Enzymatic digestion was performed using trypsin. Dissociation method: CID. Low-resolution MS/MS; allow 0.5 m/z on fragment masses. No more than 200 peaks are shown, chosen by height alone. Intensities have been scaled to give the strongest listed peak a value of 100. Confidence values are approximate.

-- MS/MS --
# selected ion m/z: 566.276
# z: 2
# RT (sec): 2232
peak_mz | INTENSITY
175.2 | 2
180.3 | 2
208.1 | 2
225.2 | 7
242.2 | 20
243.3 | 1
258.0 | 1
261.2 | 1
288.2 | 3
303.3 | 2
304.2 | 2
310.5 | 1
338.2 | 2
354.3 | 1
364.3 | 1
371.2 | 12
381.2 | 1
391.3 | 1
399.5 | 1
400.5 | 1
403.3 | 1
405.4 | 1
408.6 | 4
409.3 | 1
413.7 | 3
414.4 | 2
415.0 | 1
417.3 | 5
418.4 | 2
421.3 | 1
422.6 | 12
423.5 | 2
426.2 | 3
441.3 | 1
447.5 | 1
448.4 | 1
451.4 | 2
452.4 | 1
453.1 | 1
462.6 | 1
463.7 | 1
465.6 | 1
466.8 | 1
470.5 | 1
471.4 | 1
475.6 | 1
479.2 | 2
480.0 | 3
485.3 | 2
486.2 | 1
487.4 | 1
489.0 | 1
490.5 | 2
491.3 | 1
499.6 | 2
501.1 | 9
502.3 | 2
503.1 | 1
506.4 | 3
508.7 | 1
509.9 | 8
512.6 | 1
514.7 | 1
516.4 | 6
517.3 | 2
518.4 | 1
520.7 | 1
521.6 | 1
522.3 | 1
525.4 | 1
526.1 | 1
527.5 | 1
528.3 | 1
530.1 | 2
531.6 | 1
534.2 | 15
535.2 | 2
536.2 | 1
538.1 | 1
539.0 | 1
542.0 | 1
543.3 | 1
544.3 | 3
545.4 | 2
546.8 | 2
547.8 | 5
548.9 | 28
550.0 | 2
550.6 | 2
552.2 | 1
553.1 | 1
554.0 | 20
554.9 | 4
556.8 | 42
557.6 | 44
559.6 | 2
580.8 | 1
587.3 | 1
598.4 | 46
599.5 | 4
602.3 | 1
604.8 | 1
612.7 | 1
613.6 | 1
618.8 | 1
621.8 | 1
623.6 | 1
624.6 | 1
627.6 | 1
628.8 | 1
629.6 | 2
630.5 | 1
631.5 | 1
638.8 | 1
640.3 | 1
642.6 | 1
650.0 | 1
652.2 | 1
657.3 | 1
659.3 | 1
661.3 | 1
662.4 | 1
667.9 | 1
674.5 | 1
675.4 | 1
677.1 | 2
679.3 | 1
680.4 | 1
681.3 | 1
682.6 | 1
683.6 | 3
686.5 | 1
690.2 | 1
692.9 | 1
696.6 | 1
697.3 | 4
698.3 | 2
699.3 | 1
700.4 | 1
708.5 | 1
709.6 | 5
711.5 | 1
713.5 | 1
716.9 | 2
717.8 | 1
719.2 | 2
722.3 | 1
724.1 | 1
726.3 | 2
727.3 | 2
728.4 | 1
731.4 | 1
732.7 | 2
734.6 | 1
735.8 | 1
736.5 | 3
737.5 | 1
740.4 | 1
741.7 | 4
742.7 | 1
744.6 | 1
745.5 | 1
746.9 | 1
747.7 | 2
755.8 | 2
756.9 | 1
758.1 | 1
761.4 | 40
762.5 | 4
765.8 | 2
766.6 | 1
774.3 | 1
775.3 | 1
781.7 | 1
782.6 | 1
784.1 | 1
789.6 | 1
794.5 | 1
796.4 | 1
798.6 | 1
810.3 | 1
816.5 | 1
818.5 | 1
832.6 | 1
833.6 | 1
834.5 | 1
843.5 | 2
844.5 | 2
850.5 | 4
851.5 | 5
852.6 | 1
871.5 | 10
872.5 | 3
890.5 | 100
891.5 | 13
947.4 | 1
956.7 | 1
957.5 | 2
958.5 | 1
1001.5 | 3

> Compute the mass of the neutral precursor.
It is 1130.537 Da, since (m/z − 1.00728) × 2 gives that value.

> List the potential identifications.
#1 LQEYPYYR (confidence 0.99)

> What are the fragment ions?
y6	890.5
y4	598.4
prec-H2O^2	557.6
y5	761.4
b2	242.2
b4	534.2
y6 M+1	891.5
b3	371.2
y3	501.1
y7^2	509.9
b2-NH3	225.2
b4-H2O	516.4
y4 M+1	599.5
y5 M+1	762.5
y7-NH3	1001.5
b4 M+1	535.2
y3 M+1	502.3
b4-H2O M+1	517.3

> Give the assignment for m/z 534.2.
The ion b4 accounts for m/z 534.2: the first 4 residues (LQEY), charge 1+.

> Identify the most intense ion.
The peak at m/z 890.5 comes from y6, that is, the last 6 residues (EYPYYR), charge 1+.